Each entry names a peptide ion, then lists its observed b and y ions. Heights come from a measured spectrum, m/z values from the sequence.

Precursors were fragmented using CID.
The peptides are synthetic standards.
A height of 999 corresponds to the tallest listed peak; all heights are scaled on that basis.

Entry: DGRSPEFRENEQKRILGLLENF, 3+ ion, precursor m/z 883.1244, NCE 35
257.12 1 b5²⁺
280.13 11 y2
321.65 1 b6²⁺
329.16 69 b3
395.18 2 b7²⁺
409.17 6 y3
416.19 59 b4
473.23 32 b8²⁺
513.24 19 b5
522.26 8 y4
537.75 70 b9²⁺
537.82 70 y9²⁺
594.77 57 b10²⁺
601.87 67 y10²⁺
635.34 17 y5
642.28 501 b6
659.29 213 b11²⁺
665.90 55 y11²⁺
692.36 21 y6
723.32 44 b12²⁺
730.42 46 y12²⁺
787.37 115 b13²⁺
787.44 115 y13²⁺
805.45 45 y7
851.96 35 y14²⁺
865.42 87 b14²⁺
918.53 23 y8
921.96 70 b15²⁺
930.01 71 y15²⁺
945.45 14 b8
978.51 31 b16²⁺
1003.54 999 y16²⁺
1007.02 25 b17²⁺
1063.56 60 b18²⁺
1068.07 28 y17²⁺
1074.50 74 b9
1074.63 74 y9
1116.59 279 y18²⁺
1120.10 45 b19²⁺
1160.11 482 y19²⁺
1184.62 36 b20²⁺
1188.54 7 b10
1202.73 45 y10
1238.16 3 y20²⁺
1266.67 6 y21²⁺
1317.58 6 b11
1330.78 113 y11
1445.64 1 b12
1459.83 23 y12
1573.74 31 b13
1573.87 31 y13
1702.91 21 y14
1842.92 1 b15

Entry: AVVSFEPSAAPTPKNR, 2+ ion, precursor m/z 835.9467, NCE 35
270.18 9 b3
289.16 15 y2
357.21 14 b4
417.26 49 y3
471.26 9 y9²⁺
504.28 13 b5
514.31 114 y4
519.79 88 y10²⁺
584.31 16 y11²⁺
615.36 56 y5
633.32 75 b6
657.84 52 y12²⁺
701.36 152 y13²⁺
712.41 333 y6
730.38 8 b7
750.89 194 y14²⁺
783.45 172 y7
800.43 13 y15²⁺
817.41 71 b8
854.48 50 y8
888.45 29 b9
941.52 66 y9
959.48 64 b10
1038.57 999 y10
1056.54 4 b11
1157.58 27 b12
1167.61 167 y11
1254.64 1 b13
1314.68 57 y12
1382.73 11 b14
1401.71 59 y13
1496.77 20 b15
1500.78 10 y14

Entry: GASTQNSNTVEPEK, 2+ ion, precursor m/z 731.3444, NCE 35
216.10 2 b3
276.16 19 y2
317.15 19 b4
373.21 999 y3
445.20 50 b5
452.22 1 y8²⁺
502.25 558 y4
509.25 2 y9²⁺
559.25 33 b6
573.28 51 y10²⁺
601.32 104 y5
623.80 189 y11²⁺
646.28 32 b7
667.32 267 y12²⁺
702.37 115 y6
760.32 24 b8
816.41 142 y7
861.37 26 b9
903.44 265 y8
960.44 183 b10
1017.48 457 y9
1089.48 619 b11
1145.54 134 y10
1186.53 8 b12
1246.59 24 y11
1315.58 57 b13
1333.62 7 y12

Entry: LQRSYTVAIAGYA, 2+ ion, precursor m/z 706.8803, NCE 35
242.15 26 b2
253.12 102 y2
310.14 93 y3
375.20 21 b6²⁺
381.18 269 y4
398.25 35 b3
424.73 8 b7²⁺
460.25 81 b8²⁺
485.28 31 b4
494.26 147 y5
516.80 130 b9²⁺
552.31 260 b10²⁺
565.30 248 y6
580.82 450 b11²⁺
586.31 19 y11²⁺
648.35 776 b5
662.36 999 b12²⁺
664.37 155 y7
749.39 63 b6
765.41 46 y8
848.46 426 b7
919.50 291 b8
928.48 19 y9
1015.51 25 y10
1032.58 877 b9
1103.62 382 b10
1160.64 339 b11
1171.61 16 y11

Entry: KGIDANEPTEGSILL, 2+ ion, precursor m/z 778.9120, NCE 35
245.19 53 y2
299.21 5 b3
358.27 10 y3
364.68 1 b7²⁺
413.21 3 b8²⁺
414.23 11 b4
445.30 3 y4
463.73 5 b9²⁺
485.27 20 b5
502.32 11 y5
528.25 13 b10²⁺
556.76 29 b11²⁺
599.31 41 b6
600.28 138 b12²⁺
631.37 28 y6
656.82 328 b13²⁺
713.36 999 b14²⁺
728.36 236 b7
732.41 7 y7
825.41 7 b8
829.47 165 y8
926.46 54 b9
958.51 20 y9
1055.50 78 b10
1072.55 10 y10
1112.52 23 b11
1143.59 9 y11
1199.55 80 b12
1258.62 8 y12
1312.64 276 b13
1371.70 1 y13
1425.72 4 b14
1428.72 3 y14

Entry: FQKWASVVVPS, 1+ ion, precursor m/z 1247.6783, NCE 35
404.23 2 b3
500.31 1 y5
587.34 1 y6
590.31 9 b4
661.35 21 b5
748.38 9 b6
844.46 2 y8
847.45 108 b7
946.51 177 b8
972.55 9 y9
1045.58 999 b9
1142.64 34 b10

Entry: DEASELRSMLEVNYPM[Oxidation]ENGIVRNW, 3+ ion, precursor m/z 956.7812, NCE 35
316.11 9 b3
319.14 24 y2
344.20 21 y5²⁺
401.19 14 b7²⁺
403.15 4 b4
444.71 9 b8²⁺
475.24 310 y3
494.25 3 y8²⁺
510.23 39 b9²⁺
532.19 13 b5
566.77 44 b10²⁺
574.31 246 y4
616.30 474 y10²⁺
631.29 129 b11²⁺
645.27 29 b6
680.82 132 b12²⁺
687.39 54 y5
697.83 469 y11²⁺
737.85 190 b13²⁺
744.42 110 y6
754.85 152 y12²⁺
801.37 83 b7
804.39 291 y13²⁺
819.38 999 b14²⁺
858.46 80 y7
867.90 21 b15²⁺
868.91 115 y14²⁺
888.41 122 b8
925.45 167 y15²⁺
941.42 74 b16²⁺
987.50 46 y8
1005.94 70 b17²⁺
1019.45 97 b9
1034.48 86 y17²⁺
1062.96 67 b18²⁺
1091.47 86 b19²⁺
1132.53 203 b10
1134.54 67 y9
1148.02 304 b20²⁺
1169.08 44 y19²⁺
1197.55 565 b21²⁺
1231.59 668 y10
1233.60 70 y20²⁺
1261.57 249 b11
1277.11 104 y21²⁺
1312.63 44 y22²⁺
1332.62 324 b23²⁺
1360.64 198 b12
1394.65 141 y11
1474.68 157 b13
1508.70 97 y12
1607.76 25 y13
1637.75 192 b14
1736.81 3 y14
1881.84 1 b16

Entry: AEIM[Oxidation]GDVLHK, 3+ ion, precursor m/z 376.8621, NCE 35
142.59 3 y2²⁺
147.11 14 y1
199.13 7 y3²⁺
201.09 214 b2
248.67 83 y4²⁺
284.17 18 y2
306.18 5 y5²⁺
314.17 15 b3
334.69 36 y6²⁺
397.26 27 y3
408.21 148 y7²⁺
461.21 10 b4
464.75 999 y8²⁺
491.74 17 b9²⁺
496.32 20 y4
518.23 2 b5
529.27 167 y9²⁺
611.35 2 y5
633.25 30 b6
668.37 32 y6
732.32 3 b7
815.41 5 y7
845.41 1 b8

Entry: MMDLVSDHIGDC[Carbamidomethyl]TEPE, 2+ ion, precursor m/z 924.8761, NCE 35
263.09 1 b2
374.16 10 y3
378.12 16 b3
465.20 5 b8²⁺
475.20 8 y4
491.20 16 b4
529.22 30 y9²⁺
550.25 4 b10²⁺
590.27 50 b5
607.76 2 b11²⁺
630.25 3 y11²⁺
635.23 27 y5
677.30 28 b6
687.78 7 b12²⁺
736.32 5 y13²⁺
738.30 12 b13²⁺
750.26 10 y6
792.33 258 b7
793.84 52 y14²⁺
802.82 109 b14²⁺
807.28 20 y7
851.35 64 b15²⁺
859.36 14 y15²⁺
929.39 4 b8
1042.47 69 b9
1057.43 33 y9
1099.49 34 b10
1172.45 23 y10
1214.52 58 b11
1259.48 163 y11
1358.55 31 y12
1374.55 41 b12
1471.64 8 y13
1475.60 69 b13
1586.66 43 y14
1604.64 999 b14
1717.70 1 y15